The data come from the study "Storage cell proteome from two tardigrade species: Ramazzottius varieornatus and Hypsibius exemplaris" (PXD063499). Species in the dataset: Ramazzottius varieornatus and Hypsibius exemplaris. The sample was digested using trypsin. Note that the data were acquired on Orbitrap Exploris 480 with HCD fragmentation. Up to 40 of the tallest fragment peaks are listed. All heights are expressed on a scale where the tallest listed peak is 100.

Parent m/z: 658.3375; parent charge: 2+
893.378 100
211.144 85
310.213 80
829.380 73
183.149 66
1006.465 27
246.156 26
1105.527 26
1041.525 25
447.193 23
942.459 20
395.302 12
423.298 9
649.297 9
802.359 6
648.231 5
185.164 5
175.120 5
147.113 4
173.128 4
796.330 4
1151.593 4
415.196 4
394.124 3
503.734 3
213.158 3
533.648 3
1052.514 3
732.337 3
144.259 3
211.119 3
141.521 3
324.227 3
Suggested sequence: PIVLPM(ox)SSNDAR [99%]
PTMs: oxidation on M6 | Formula: C55H94N16O19S | Bond coverage: 7 of 11 | Source protein: Uncharacterized protein (RvY_09625-1, A0A1D1VA16) | Organism: Ramazzottius varieornatus | Measured neutral mass: 1314.660 Da | Peptide ends: one end was not made by the enzyme
Annotated peaks: 893.378 y8; 211.144 b2; 310.213 b3; 829.380 y8-CH4SO; 183.149 a2; 1006.465 y9; 246.156 y2; 1105.527 y10; 447.193 y8^2+; 942.459 y9-CH4SO; 395.302 a4; 423.298 b4; 649.297 y6; 648.231 int. PM(ox)SSND; 185.164 int. IV-CO; 175.120 y1; 796.330 y7; 415.196 y8-CH4SO^2+; 503.734 y9^2+; 213.158 int. IV; 1052.514 b10-H2O